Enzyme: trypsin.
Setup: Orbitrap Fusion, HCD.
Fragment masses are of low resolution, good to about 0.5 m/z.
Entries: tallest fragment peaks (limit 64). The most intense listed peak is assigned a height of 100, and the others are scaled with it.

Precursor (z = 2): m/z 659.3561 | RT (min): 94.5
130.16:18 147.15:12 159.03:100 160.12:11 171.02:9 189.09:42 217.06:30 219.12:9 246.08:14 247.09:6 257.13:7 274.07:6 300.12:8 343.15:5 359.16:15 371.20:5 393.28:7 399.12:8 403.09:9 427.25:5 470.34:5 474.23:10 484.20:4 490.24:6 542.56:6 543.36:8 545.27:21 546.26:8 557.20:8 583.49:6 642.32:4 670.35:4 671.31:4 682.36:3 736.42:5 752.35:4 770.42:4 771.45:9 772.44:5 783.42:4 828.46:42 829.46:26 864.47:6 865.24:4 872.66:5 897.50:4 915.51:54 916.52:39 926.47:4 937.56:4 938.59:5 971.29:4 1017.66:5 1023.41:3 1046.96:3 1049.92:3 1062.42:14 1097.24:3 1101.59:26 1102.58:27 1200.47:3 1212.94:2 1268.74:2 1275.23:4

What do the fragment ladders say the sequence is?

With a charge of 2+, the precursor at m/z 659.3561 amounts to 1316.698 Da as a neutral molecule.

y series, C-terminal end first, starting from the mass of water plus a proton (19.018):
y1 147.15: +128.13 = K/Q
y2 246.08: +98.93 = V
y3 359.16: +113.08 = L/I
y4 474.23: +115.07 = D
y5 545.27: +71.04 = A
y7 771.45: +226.18 = maybe E + P, or L/I + L/I; order not shown
y8 828.46: +57.01 = G
y9 915.51: +87.05 = S
y10 1101.59: +186.08 = W
Last y ion to whole peptide (MH+): 216.11 = maybe C + L/I, or D + T, or E + S; order not shown

b series read N-terminus first; origin at a proton (1.007):
b2 217.06: +216.05 = maybe C + L/I, or D + T, or E + S; order not shown
b3 403.09: +186.03 = W
b4 490.24: +87.15 = S

Together the steps give [216.05]WSG[226.18]ADLV(K/Q), with each open stretch written as its mass. I and L are not distinguished.

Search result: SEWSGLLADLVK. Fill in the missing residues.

216.05: SE, 216.075 by calculation
226.18: LL, 226.168 by calculation
The whole peptide comes to 1316.698 Da, against 1316.698 measured.

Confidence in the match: almost certain
Assigned peaks: 159.03 = imm(W); 915.51 = y9; 828.46 = y8; 189.09 = a2; 916.52 = y9 isotope; 217.06 = b2; 1101.59 = y10; 829.46 = y8 isotope; 545.27 = y5; 359.16 = y3; 246.08 = y2; 147.15 = y1; 474.23 = y4; 771.45 = y7; 403.09 = b3; 546.26 = y5 isotope; 490.24 = b4; 772.44 = y7 isotope; 642.32 = b6-H2O; 897.50 = y9-H2O